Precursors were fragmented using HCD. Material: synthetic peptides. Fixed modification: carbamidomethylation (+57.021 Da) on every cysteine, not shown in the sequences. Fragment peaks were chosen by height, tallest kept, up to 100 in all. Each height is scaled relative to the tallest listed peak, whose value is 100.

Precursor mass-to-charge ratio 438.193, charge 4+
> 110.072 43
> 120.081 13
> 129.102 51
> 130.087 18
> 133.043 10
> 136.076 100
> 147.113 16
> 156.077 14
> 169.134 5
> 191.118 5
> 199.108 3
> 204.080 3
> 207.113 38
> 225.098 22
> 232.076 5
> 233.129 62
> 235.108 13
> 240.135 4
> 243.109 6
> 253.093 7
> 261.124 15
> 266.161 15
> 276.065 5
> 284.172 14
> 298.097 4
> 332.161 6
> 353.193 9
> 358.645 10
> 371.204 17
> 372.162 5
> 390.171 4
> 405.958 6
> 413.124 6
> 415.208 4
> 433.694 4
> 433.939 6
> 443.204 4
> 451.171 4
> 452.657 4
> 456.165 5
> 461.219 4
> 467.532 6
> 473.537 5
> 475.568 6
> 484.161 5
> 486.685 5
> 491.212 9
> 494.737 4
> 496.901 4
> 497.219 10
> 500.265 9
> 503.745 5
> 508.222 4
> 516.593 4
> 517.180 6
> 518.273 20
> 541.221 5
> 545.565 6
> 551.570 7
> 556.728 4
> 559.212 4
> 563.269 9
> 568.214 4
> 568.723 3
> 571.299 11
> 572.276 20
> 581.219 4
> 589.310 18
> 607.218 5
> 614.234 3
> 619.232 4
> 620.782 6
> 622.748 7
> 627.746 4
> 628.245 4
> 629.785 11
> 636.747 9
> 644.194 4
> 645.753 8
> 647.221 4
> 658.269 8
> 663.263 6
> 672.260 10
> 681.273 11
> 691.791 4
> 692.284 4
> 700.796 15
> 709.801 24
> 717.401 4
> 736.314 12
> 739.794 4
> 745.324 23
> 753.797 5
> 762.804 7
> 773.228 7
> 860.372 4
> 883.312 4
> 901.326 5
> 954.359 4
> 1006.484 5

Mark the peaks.
147.11 y1 +K; 284.17 y2 +H; 371.20 y3 +S; 518.27 y4 +F; 589.31 y5 +A; 717.40 y6 +K; 1006.48 y8 +CE; 503.75 y8^2; 572.28 y9^2 +H; 629.79 y10^2 +D; 709.80 y11^2 +C; 473.54 y11^3; 745.32 y12^2 +A; 497.22 y12^3; 551.57 y13^3 +Y; 261.12 b2 +PY; 332.16 b3 +A; 607.22 b5 +CD; 452.66 b7^2 +HC; 517.18 b8^2 +E; 129.10 y1-H2O; 130.09 y1-NH3; 266.16 y2-H2O; 353.19 y3-H2O; 500.27 y4-H2O; 571.30 y5-H2O; 494.74 y8-H2O^2; 563.27 y9-H2O^2; 620.78 y10-H2O^2; 700.80 y11-H2O^2; 736.31 y12-H2O^2; 681.27 b11-H2O^2; 233.13 a2; 433.69 precursor-H2O^4; 433.94 precursor-NH3^4; 204.08 internal-AC-CO; 207.11 internal-YA-CO; 225.10 internal-SH; 232.08 internal-AC; 235.11 internal-YA; 253.09 internal-DH; 276.07 internal-CD; 298.10 internal-HC; 413.12 internal-CDH; 443.20 internal-AFSH; 484.16 internal-ACDH; 110.07 imm H; 120.08 imm F; 133.04 imm C(cam); 136.08 imm Y

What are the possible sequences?
PYACDHCEKAFSHK, 99%

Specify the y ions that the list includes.
y1, y2, y3, y4, y5, y6, y8, y9, y10, y11, y12 and y13.